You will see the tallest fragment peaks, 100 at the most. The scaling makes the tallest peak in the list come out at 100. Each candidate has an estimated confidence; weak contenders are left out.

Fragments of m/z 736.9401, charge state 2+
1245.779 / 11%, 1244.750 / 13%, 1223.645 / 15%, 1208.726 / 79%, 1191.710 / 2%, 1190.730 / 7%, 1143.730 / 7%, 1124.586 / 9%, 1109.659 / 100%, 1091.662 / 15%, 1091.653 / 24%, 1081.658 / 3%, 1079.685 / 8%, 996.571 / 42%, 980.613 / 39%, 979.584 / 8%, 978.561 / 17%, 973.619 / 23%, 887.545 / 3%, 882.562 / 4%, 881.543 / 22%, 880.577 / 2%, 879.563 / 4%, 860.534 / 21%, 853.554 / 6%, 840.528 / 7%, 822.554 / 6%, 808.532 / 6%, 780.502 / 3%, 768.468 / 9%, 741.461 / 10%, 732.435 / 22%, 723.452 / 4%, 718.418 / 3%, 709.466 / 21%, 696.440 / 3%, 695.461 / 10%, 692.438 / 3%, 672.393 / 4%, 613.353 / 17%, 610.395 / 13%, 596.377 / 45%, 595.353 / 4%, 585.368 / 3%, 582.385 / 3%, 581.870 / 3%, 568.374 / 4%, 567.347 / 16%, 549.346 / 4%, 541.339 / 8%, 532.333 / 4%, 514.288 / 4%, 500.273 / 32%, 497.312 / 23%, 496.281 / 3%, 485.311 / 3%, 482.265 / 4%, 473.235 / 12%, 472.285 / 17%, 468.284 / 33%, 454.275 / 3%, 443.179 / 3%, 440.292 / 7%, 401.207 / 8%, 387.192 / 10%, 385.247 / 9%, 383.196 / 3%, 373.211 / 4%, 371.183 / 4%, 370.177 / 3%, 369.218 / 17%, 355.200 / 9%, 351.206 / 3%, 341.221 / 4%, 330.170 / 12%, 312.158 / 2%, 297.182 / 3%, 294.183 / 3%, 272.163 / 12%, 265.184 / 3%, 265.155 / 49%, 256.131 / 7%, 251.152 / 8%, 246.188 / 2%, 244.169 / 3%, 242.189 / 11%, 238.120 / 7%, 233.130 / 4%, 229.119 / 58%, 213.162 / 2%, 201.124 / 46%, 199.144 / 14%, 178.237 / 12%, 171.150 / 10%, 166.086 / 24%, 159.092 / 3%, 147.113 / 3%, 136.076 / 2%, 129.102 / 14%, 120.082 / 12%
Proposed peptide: VETGILKPGTIVVF, confident, 99%
PTMs: none; Elemental formula: C70H117N15O19; Error: +0.4 ppm; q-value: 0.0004; Neutral mass: 1471.866 Da; Order not fixed by the main ion series: V1-E2, P8-T10
Assigned peaks: 1109.659 b11; 1208.726 b12; 229.119 b2; 265.155 y2; 201.124 a2; 996.571 b10; 468.284 PGTIV internal; 500.273 b5; 166.086 y1; 1091.653 b11-H2O; 973.619 y9; 732.435 y7; 860.534 y8; 978.561 b10-H2O; 613.353 b6; 199.144 VV internal; 1244.750 y12; 330.170 b3; 272.163 TGI internal; 120.082 imm F; 242.189 LK internal; 387.192 b4; 741.461 b7; 171.150 VV-CO internal; 385.247 TGIL internal; 401.207 ETGI internal; 256.131 PGT internal; 1190.730 b12-H2O; 238.120 PGT-H2O internal; 1143.730 y11; 482.265 b5-H2O; 595.353 b6-H2O; 723.452 b7-H2O; 1081.658 a11; 1191.710 b12-NH3; 312.158 b3-H2O; 213.162 IV internal

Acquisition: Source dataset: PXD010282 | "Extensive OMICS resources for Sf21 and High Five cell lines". The study covers Spodoptera frugiperda and Trichoplusia ni. Conditions of this sample: strain: High Five; material: cells; extract: tryptic peptides, high pH reversed-phase prefractionated; method: MaxQuant Andromeda peak list, HCD FTMS. Peptides were produced with trypsin as the protease. The software merged each recognised isotope cluster into one peak at charge 1.